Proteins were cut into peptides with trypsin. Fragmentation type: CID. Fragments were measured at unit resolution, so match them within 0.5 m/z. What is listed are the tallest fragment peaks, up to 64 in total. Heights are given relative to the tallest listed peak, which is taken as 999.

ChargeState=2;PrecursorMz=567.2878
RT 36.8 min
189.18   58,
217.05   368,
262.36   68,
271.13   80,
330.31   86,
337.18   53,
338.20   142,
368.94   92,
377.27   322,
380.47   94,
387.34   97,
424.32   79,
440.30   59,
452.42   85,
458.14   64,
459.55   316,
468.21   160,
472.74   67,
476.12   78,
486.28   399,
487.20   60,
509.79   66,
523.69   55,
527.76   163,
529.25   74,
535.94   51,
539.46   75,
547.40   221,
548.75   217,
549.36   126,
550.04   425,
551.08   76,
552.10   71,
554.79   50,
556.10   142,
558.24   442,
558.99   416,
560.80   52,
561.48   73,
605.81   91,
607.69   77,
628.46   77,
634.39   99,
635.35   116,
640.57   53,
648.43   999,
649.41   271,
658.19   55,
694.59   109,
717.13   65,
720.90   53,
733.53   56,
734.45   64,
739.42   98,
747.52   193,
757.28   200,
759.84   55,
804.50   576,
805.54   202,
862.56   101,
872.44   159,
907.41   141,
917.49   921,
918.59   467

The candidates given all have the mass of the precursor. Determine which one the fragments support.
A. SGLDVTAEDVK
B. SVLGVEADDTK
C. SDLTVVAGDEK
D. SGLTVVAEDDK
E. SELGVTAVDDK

E; SELGVTAVDDK. Matches (b and y ions) = 3 for A, 2 for B, 2 for C, 8 for D and 17 for E.

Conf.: 0.99
Peak annotations: a2 189.18, b2 217.05, y2 262.36, b3 330.31, y3 377.27, b4 387.34, y9++ 459.55, b5-H2O 468.21, y4 476.12, b5 486.28, b5 isotope 487.20, y5-H2O 529.25, y5 547.40, precursor-H2O++ 558.24, y6 648.43, y6 isotope 649.41, b8-H2O 739.42, y7 747.52, b8 757.28, y8 804.50, y8 isotope 805.54, b9 872.44, y9 917.49, y9 isotope 918.59